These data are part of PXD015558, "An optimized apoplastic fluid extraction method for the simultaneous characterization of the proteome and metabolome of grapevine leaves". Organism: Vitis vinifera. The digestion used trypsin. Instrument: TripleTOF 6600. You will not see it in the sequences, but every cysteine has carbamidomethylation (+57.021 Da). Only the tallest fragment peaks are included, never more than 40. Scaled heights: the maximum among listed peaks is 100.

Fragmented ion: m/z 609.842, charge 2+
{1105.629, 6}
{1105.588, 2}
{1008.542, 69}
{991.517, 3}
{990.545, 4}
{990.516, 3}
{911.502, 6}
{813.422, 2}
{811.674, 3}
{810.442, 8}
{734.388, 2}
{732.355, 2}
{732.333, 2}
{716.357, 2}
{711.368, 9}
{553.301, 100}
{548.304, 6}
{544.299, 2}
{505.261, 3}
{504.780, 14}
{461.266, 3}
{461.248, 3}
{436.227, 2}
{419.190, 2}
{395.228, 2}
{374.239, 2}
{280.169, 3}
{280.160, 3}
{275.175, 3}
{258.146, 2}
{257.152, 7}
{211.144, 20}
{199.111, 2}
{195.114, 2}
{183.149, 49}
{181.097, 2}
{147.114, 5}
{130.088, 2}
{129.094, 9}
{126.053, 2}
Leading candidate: LPPTVYSSVQK
Estimated probability: 0.99
Modified residues: none; Formula: C56H91N13O17; Matched intensity: 85%; Cleavages seen: 10 of 10
Interpreted peaks:
147.114 → y1
275.175 → y2
374.239 → y3
461.266 → y4
548.304 → y5
711.368 → y6
810.442 → y7
911.502 → y8
1008.542 → y9
504.780 → y9++
1105.588 → y10
553.301 → y10++
211.144 → b2
130.088 → y1-NH3
258.146 → y2-NH3
990.516 → y9-H2O
991.517 → y9-NH3
544.299 → y10-H2O++
183.149 → a2
181.097 → PT-H2O internal
195.114 → PP internal
199.111 → PT internal
395.228 → PPTV internal
461.248 → PTVY internal